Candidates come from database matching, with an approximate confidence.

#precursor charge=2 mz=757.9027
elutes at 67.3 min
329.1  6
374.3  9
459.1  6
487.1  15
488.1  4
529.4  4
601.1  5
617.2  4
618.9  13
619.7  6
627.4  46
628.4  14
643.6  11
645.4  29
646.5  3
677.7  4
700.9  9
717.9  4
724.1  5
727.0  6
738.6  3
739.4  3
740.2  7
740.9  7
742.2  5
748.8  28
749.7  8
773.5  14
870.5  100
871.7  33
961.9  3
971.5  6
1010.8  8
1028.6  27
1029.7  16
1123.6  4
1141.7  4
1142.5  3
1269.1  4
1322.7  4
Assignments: 773.5 = y7+, 870.5 = y8+ +P, 971.5 = y9+ +T, 1028.6 = y10+ +G, 1141.7 = y11+ +L, 374.3 = b3+ +LFL, 645.4 = b6+ +LGT, 627.4 = b6-H2O+, 1322.7 = b13-H2O+, 748.8 = precursor-H2O++, 628.4 = b6-H2O+ isotope, 646.5 = b6+ isotope, 1029.7 = y10+ isotope, 1142.5 = y11+ isotope
Rank 1: LFLLGTPGPEDEAR (99%)
Mods: none; Formula: C68H107N17O22; Calculated monoisotopic mass: 1513.7777 Da; Mass error: +8.7 ppm; Intensity explained: 62%; Backbone bonds with an ion: 5 of 13; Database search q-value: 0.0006; Protein: Acetylgalactosaminyl-O-glycosyl-glycoprotein beta-1,3-N-acetylglucosaminyltransferase (B3GNT6, Q6ZMB0); Position in protein: 154-167; Species: Homo sapiens; Observed mass: 1513.791 Da; Residues the ladder does not order: L1-L3, G8-R14

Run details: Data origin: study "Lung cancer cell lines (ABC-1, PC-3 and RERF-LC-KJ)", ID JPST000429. The sample originates from Homo sapiens. Recorded for this sample: strain: ABC-1; material: cells; health: lung adenocarcinoma. The proteins underwent trypsin digestion. The fragmentation method was CID, and the measurements were made on LTQ Orbitrap. The fragment scans are low resolution (about ±0.5 m/z).